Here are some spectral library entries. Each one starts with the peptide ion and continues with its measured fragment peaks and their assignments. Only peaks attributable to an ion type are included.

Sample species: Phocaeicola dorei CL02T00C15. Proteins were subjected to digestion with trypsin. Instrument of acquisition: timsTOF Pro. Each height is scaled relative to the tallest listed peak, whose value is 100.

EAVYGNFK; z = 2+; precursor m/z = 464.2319
294.181	13	y2
314.659	7	y5++
319.141	2	internal-GNF
320.162	3	internal-VYG
335.136	12	internal-YGN
391.199	3	y3-NH3
408.227	13	y3
447.232	2	y4-H2O
448.217	3	y4-NH3
482.204	7	internal-YGNF
611.283	6	y5-NH3
628.309	100	y5
727.374	37	y6
798.415	5	y7
Confidence in the match: almost certain

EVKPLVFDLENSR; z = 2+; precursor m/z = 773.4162
595.316	18	y10++
618.324	14	y5
659.358	32	y11++
666.415	12	b6
708.884	9	y12++
764.415	100	p-H2O++
880.413	15	y7
979.488	12	y8
1189.625	22	y10
Confidence in the match: almost certain

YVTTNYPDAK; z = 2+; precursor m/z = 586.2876
218.152	4	y2
235.146	18	a2
263.138	17	b2
317.146	7	internal-TTN
346.176	5	b3-H2O
364.188	4	b3
376.147	4	internal-YPD
430.229	40	y4
455.224	6	y8++
480.210	6	internal-TTNY
593.292	27	y5
707.333	24	y6
742.334	4	b6
808.386	27	y7
909.429	100	y8
1008.497	9	y9
Confidence in the match: almost certain

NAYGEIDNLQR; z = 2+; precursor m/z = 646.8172
314.169	39	y5-H2O++
349.152	66	b3
554.278	75	y9++
589.788	25	y10++
638.303	18	p-NH3++
758.416	56	y6
887.459	18	y7
944.485	100	y8
1107.542	40	y9
Confidence in the match: almost certain

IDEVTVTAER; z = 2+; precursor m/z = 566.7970
229.120	12	b2
358.161	39	b3
429.234	6	a4
457.231	8	b4
476.247	37	y4
540.262	7	b5-H2O
557.782	8	p-H2O++
558.272	14	b5
575.319	32	y5
639.339	5	b6-H2O
676.361	100	y6
775.426	32	y7
887.452	6	y8-NH3
904.471	36	y8
1019.503	28	y9
Confidence in the match: almost certain